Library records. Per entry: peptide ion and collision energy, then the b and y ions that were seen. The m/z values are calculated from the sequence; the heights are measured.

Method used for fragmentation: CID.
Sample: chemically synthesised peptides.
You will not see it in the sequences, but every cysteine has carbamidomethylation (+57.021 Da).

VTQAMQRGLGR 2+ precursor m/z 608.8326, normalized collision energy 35
175.119	11	y1
201.123	8	b2
232.140	18	y2
329.182	11	b3
343.706	8	y6^2
345.224	13	y3
400.219	24	b4
402.246	100	y4
409.227	11	y7^2
436.724	3	b8^2
444.745	24	y8^2
493.266	3	b9^2
508.775	45	y9^2
521.777	5	b10^2
531.260	8	b5
558.347	13	y5
559.298	53	y10^2
659.318	3	b6
686.406	11	y6
815.419	55	b7
817.446	8	y7
872.441	61	b8
888.483	11	y8
985.525	29	b9
1016.542	5	y9
1042.546	71	b10

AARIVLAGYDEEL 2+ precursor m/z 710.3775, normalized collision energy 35
261.145	4	y2
299.183	4	b3
390.187	2	y3
412.267	5	b4
505.214	11	y4
511.335	52	b5
515.788	5	b10^2
580.309	23	b11^2
624.419	56	b6
639.340	2	y11^2
644.830	100	b12^2
668.277	7	y5
695.456	63	b7
725.299	13	y6
752.478	13	b8
796.336	32	y7
909.420	38	y8
915.541	50	b9
1008.488	5	y9
1030.568	15	b10
1121.573	3	y10
1159.611	25	b11
1288.653	4	b12

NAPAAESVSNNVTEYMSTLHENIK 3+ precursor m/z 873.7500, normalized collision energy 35
839.909	10	y14^2
896.930	20	y15^2
940.446	100	y16^2
941.505	30	y8
989.981	50	y17^2
1033.497	80	y18^2
1098.018	70	y19^2
1133.536	50	y20^2
1169.055	20	y21^2
1217.581	90	y22^2

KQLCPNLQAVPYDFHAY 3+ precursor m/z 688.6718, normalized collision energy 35
370.245	5	b3
427.731	3	b7^2
456.698	29	y7^2
491.761	3	b8^2
506.232	7	y8^2
527.279	20	b9^2
530.276	29	b4
537.246	2	y4
541.751	4	y9^2
576.813	50	b10^2
605.780	2	y10^2
625.340	3	b11^2
652.273	2	y5
741.371	1	b6
764.385	1	b13^2
767.870	2	y13^2
815.336	2	y6
847.885	2	y14^2
854.455	2	b7
912.389	100	y7
941.967	2	b16^2
982.514	2	b8
1011.457	5	y8
1053.551	3	b9
1082.494	6	y9
1152.619	9	b10

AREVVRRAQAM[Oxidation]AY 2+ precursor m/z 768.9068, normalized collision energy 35
228.146	14	b2
357.188	14	b3
413.697	11	y7^2
434.267	14	b7^2
456.257	4	b4
469.786	7	b8^2
491.748	4	y8^2
533.815	18	b9^2
555.325	11	b5
569.334	14	b10^2
590.816	7	y10^2
599.249	4	y5
642.851	14	b11^2
655.338	100	y11^2
670.286	29	y6
678.370	75	b12^2
711.426	32	b6
826.388	29	y7
867.527	21	b7
982.489	4	y8
1180.625	14	y10
1309.668	7	y11

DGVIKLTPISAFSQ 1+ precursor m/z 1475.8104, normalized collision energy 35
452.214	2	y4
513.303	2	b5
539.246	3	y5
626.387	11	b6
727.435	24	b7
749.383	40	y7
824.488	4	b8
850.430	18	y8
937.572	10	b9
963.515	5	y9
1024.604	6	b10
1091.609	25	y10
1095.641	14	b11
1204.694	14	y11
1242.709	20	b12
1303.762	4	y12
1329.741	21	b13
1360.783	100	y13

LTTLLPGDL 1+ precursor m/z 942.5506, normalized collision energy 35
316.187	2	b3
401.203	100	y4
429.271	11	b4
514.287	32	y5
542.355	49	b5
627.371	2	y6
639.408	3	b6
696.429	3	b7
728.419	2	y7
811.456	17	b8